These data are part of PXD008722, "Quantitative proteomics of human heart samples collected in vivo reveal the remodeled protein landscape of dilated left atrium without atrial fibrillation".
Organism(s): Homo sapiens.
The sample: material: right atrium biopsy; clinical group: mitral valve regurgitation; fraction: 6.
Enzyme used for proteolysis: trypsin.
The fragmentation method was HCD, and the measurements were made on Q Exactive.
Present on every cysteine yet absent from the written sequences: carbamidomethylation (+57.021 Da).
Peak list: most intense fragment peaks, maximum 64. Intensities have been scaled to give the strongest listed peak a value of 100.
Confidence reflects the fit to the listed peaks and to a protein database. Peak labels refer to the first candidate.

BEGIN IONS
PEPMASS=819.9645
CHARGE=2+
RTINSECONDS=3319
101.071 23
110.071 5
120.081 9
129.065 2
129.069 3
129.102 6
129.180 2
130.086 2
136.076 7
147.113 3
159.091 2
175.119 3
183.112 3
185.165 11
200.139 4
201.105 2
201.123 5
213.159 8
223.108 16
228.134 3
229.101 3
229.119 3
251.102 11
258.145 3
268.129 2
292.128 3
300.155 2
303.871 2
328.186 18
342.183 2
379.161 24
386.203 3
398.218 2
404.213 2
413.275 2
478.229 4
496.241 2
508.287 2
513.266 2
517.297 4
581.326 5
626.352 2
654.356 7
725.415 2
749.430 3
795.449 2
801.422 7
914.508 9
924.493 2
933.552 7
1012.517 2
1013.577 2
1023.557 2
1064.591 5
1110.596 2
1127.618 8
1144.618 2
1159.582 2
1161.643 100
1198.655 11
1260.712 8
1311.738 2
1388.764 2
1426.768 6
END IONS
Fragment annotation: Q immonium = 101.071, H immonium = 110.071, F immonium = 120.081, y1-H2O = 129.102, y1-NH3 = 130.086, y1 = 147.113, a2 = 185.165, b2 = 213.159, y2-NH3 = 258.145, internal DIA = 300.155, b3 = 328.186, y3-H2O = 386.203, internal LFH = 398.218, y3 = 404.213, y4 = 517.297, b6 = 626.352, y5 = 654.356, b7 = 725.415, y6 = 801.422, y7 = 914.508, y8 = 1013.577, y9-NH3 = 1110.596, y9 = 1127.618, y10 = 1198.655, y11 = 1311.738, y12 = 1426.768
First choice: VLDIANVLFHLEQK
Confidence: 99%
Other possibilities: none found
Modified residues: none
Molecular formula: C76H123N19O21
Calculated monoisotopic mass: 1637.9141 Da
Error: +0.2 ppm
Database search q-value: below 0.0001
Organism: Homo sapiens
Observed mass: 1637.914 Da
Order not shown by the fragments: V1-L2, E12-Q13